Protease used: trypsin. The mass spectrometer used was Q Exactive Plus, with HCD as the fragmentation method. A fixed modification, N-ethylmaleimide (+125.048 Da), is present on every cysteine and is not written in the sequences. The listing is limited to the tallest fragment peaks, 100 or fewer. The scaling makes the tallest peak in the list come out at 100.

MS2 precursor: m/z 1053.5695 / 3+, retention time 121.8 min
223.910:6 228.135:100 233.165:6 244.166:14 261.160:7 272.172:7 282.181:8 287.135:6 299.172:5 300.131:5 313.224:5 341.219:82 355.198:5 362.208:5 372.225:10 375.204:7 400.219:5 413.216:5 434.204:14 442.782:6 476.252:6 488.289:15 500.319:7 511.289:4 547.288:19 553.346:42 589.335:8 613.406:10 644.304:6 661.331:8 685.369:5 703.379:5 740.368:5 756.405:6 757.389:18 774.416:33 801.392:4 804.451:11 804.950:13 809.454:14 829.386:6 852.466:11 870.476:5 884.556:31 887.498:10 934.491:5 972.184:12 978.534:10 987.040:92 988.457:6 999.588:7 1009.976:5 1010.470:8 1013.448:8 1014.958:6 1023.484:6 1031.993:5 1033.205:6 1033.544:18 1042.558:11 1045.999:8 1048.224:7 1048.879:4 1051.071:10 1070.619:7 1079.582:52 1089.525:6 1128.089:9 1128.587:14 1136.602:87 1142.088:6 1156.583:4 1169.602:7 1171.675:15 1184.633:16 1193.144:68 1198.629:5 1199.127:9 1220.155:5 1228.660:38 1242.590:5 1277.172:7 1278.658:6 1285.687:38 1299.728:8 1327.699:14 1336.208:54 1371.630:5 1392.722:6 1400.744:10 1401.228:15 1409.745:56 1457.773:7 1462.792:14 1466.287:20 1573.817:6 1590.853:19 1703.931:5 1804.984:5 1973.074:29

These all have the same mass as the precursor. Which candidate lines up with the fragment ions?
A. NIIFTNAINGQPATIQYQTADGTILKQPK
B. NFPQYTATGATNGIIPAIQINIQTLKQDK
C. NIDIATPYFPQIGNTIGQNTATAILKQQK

A
b and y ions with a match: 33 for A, 1 for B and 2 for C.

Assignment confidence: very high
Ion assignments:
- 228.135: b2
- 233.165: int(IF-CO)
- 244.166: y2
- 261.160: int(IF)
- 287.135: int(TNA)
- 299.172: int(NAI)
- 300.131: int(NGQ)
- 313.224: a3
- 341.219: b3
- 355.198: y3-NH3
- 362.208: int(IFT)
- 372.225: y3
- 400.219: int(TNAI)
- 413.216: int(NAIN)
- 434.204: int(FTNA)
- 442.782: y8++
- 476.252: int(IFTN)
- 488.289: b4
- 500.319: y4
- 511.289: int(PATIQ)
- 589.335: b5
- 613.406: y5
- 685.369: b6-H2O
- 703.379: b6
- 756.405: b7-H2O
- 757.389: b7-NH3
- 774.416: b7
- 852.466: y15++
- 870.476: b8-NH3
- 884.556: y8
- 887.498: b8
- 978.534: y18-NH3++
- 987.040: y18++
- 999.588: y9
- 1042.558: y19-NH3++
- 1051.071: y19++
- 1070.619: y10
- 1079.582: y20++
- 1128.089: y21-NH3++
- 1128.587: y21-NH3++ 13C
- 1136.602: y21++
- 1169.602: b11-NH3
- 1171.675: y11
- 1184.633: y22-NH3++
- 1193.144: y22++
- 1220.155: y23-NH3++
- 1228.660: y23++
- 1277.172: y24-NH3++
- 1285.687: y24++
- 1299.728: y12
- 1327.699: y25-NH3++
- 1336.208: y25++
- 1400.744: y26-H2O++
- 1401.228: y26-NH3++
- 1409.745: y26++
- 1457.773: y27-NH3++
- 1462.792: y13
- 1466.287: y27++
- 1573.817: y14-NH3
- 1590.853: y14
- 1703.931: y15
- 1804.984: y16
- 1973.074: y18